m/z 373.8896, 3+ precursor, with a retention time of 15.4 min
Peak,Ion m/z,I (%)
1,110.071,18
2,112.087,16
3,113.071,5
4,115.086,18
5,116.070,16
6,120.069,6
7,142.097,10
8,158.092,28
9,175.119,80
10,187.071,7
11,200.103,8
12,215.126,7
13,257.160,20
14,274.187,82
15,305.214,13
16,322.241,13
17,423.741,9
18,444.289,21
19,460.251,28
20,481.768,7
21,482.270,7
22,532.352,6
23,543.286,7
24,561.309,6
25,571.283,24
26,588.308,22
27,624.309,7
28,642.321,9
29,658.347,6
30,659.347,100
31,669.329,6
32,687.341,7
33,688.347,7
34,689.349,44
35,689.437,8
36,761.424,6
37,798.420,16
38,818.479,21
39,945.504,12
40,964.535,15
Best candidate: (+304.21)-RAQGEVR [99%]
Precursor mass error: -1.0 ppm
Measured neutral mass: 1118.647 Da
Order not shown by the fragments: G4-E5
Fragment matches:
imm R-NH3	112.087
y1-NH3+	158.092
y1+	175.119
GE internal	187.071
AQ internal	200.103
y2-NH3+	257.160
y2+	274.187
intact tag	305.214
b5++	423.741
y4+	460.251
b2+	532.352
y5-NH3+	571.283
y5+	588.308
y6-NH3+	642.321
y6+	659.347

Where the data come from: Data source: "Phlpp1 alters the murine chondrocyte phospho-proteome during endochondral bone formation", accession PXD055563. The sample derives from Mus musculus. Conditions of this sample: material: chondrocytes; extract: total protein (unenriched); fraction: 04. For digestion, trypsin was used. The mass spectrometer was Orbitrap Fusion Lumos.